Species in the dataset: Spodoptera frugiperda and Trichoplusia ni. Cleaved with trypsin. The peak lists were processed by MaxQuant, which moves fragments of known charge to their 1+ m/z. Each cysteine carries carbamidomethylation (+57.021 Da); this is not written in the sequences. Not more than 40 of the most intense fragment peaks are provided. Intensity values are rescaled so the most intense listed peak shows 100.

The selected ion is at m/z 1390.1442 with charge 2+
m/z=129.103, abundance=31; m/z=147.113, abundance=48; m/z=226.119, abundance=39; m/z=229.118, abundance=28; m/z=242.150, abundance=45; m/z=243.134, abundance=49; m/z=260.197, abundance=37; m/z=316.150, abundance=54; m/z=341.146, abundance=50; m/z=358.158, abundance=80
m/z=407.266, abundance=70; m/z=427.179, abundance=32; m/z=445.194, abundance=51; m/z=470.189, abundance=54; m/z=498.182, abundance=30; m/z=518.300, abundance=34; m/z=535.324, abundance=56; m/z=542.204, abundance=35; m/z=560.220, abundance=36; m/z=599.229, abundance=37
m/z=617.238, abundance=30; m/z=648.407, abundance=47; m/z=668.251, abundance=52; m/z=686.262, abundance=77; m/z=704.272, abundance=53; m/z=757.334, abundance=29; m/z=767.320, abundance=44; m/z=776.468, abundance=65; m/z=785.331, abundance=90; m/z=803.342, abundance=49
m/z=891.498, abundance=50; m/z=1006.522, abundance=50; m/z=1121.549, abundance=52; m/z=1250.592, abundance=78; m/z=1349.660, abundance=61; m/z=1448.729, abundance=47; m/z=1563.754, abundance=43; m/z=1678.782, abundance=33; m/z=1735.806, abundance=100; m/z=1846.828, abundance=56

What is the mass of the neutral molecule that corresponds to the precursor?
2778.274 Da, obtained as 2 × (m/z − 1.00728).

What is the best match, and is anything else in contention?
SDLEDGSVIQGN[+0.9840]DVVEDDDQLQFLK
Confidence: very high, 98%

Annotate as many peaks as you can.
y1-H2O 129.103
y1 147.113
int(DL) 229.118
int(IQ) 242.150
int(LE) 243.134
y2 260.197
b3 316.150
int(DLE) 358.158
y3 407.266
b4-H2O 427.179
b4 445.194
y4-NH3 518.300
y4 535.324
b5-H2O 542.204
b5 560.220
b6-H2O 599.229
b6 617.238
y5 648.407
b7-H2O 686.262
b7 704.272
y6 776.468
b8-H2O 785.331
b8 803.342
y7 891.498
y8 1006.522
y9 1121.549
y10 1250.592
y11 1349.660
y12 1448.729
y13 1563.754
y14 1678.782
y15 1735.806
y16-NH3 1846.828

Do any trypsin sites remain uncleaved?
Zero missed sites.

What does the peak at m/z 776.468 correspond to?
The ion observed at m/z 776.468 is y6. It represents the last 6 residues (QLQFLK), charge 1+.

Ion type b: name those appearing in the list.
b3, b4, b5, b6, b7 and b8.

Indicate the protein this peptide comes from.
SFRICE_029893 (SFRICE_029893, A0A2H1WSE2, Spodoptera frugiperda), residues 258 to 282 (other genes whose proteins hold it: 1).